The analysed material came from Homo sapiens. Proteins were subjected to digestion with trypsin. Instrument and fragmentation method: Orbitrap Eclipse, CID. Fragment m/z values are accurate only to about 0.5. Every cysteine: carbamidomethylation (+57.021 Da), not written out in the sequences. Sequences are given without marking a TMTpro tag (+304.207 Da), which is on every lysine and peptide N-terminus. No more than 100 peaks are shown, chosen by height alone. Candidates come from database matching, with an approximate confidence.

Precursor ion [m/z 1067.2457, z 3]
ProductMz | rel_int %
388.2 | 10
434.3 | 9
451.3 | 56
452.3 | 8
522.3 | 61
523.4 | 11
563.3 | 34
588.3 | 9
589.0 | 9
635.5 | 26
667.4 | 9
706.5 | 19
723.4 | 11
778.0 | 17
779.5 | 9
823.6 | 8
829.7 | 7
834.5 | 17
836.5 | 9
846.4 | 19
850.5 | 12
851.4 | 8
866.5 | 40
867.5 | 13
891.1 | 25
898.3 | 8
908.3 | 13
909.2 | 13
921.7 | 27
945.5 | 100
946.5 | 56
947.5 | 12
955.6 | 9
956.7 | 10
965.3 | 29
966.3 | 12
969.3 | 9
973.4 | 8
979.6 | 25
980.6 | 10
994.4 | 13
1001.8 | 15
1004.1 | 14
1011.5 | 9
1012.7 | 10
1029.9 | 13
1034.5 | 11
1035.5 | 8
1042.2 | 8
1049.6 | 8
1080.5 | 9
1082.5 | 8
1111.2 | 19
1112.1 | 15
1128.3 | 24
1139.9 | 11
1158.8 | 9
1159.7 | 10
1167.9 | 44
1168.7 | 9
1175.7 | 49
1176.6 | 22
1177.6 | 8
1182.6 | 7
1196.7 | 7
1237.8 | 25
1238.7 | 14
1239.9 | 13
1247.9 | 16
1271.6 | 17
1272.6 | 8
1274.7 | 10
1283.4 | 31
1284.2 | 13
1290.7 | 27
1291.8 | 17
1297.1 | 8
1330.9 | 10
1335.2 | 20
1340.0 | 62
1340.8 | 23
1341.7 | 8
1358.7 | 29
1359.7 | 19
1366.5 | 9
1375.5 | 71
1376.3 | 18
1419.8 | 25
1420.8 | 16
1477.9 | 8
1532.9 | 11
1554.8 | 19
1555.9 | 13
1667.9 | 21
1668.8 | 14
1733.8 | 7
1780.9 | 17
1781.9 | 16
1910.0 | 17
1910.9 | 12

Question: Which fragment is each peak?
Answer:
ion	m/z
b1	434.3
y1	451.3
y1 13C	452.3
y2	522.3
y2 13C	523.4
b2	563.3
y3	635.5
y4	706.5
b11 2+	778.0
y12 2+	823.6
b12 2+	834.5
b4	846.4
y5	866.5
y5 13C	867.5
b13 2+	891.1
y14 2+	921.7
b5	945.5
b5 13C	946.5
b14 2+	955.6
y15 2+	965.3
y6	979.6
y6 13C	980.6
b15-H2O 2+	1004.1
b17 2+	1111.2
y18 2+	1128.3
b18 2+	1167.9
y8	1175.7
y8 13C	1176.6
b19 2+	1247.9
b8	1271.6
b8 13C	1272.6
b20 2+	1283.4
y9	1290.7
y9 13C	1291.8
b21-H2O 2+	1330.9
b21 2+	1340.0
b9	1358.7
b9 13C	1359.7
b22 2+	1375.5
y10	1419.8
y10 13C	1420.8
y11	1532.9
b11	1554.8
b11 13C	1555.9
b12	1667.9
b12 13C	1668.8
b13	1780.9
b13 13C	1781.9
b14	1910.0
b14 13C	1910.9

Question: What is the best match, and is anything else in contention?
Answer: EEPWVDPNSPVLLEDPVLCALAK (prob. 0.99)

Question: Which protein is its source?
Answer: Aldo-keto reductase family 1 member C1 (AKR1C1, Q04828), residues 224 to 246; it is shared, with other genes numbering 1.